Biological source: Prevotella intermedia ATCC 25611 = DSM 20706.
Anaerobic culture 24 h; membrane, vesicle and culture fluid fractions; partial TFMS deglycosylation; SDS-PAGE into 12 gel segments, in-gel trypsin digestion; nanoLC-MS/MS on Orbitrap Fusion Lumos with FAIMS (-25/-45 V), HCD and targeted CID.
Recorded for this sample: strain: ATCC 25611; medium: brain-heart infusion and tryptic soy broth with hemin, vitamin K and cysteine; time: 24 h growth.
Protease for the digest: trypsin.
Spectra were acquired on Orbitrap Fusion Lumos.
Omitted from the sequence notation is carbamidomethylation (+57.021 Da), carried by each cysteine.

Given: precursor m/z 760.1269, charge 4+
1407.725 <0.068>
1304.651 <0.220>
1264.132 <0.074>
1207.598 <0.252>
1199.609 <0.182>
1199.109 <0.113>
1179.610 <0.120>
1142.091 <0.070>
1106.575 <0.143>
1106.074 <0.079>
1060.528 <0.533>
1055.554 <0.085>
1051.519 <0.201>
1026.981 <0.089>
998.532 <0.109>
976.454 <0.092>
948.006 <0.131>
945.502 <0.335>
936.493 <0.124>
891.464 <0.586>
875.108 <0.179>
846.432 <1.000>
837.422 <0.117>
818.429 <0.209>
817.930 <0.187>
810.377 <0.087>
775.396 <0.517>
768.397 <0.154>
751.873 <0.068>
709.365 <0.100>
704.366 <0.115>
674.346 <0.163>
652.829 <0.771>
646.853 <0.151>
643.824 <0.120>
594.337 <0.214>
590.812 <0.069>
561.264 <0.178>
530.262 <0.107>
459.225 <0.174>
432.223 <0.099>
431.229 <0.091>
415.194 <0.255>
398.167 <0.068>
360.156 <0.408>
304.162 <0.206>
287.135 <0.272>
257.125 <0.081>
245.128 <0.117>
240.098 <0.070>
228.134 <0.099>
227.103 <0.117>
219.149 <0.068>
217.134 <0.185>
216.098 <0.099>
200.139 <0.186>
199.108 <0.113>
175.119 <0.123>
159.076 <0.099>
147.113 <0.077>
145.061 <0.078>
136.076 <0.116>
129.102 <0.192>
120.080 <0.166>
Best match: TGQQPEN[Deamidated]ATNTIFVQDIKDVQDKYQR
Confidence: 70%
Close rivals: TGQQPENATN[Deamidated]TIFVQDIKDVQDKYQR (prob. 20%)
These differ only in where the modification sits.
Observed mass: 3036.478 Da
Labelled peaks for the leading candidate:
  120.08 Imm-F
  136.08 Imm-Y
  159.08 b2+
  175.12 y1+
  287.14 b3+
  398.17 b4-NH3+
  415.19 b4+
  594.34 y4+
  646.85 y10++
  704.37 y11++
  709.37 y5+
  768.40 y12++
  817.93 y13++
  818.43 y13++ isotope
  837.42 y6+
  875.11 y22+++
  891.46 y14++
  936.49 y7+
  948.01 y15++
  998.53 y16++
  1051.52 y8+
  1055.55 y17++
  1106.07 y18++
  1106.58 y18++ isotope
  1179.61 y9+
  1199.11 y20++
  1199.61 y20++ isotope
  1407.73 y11+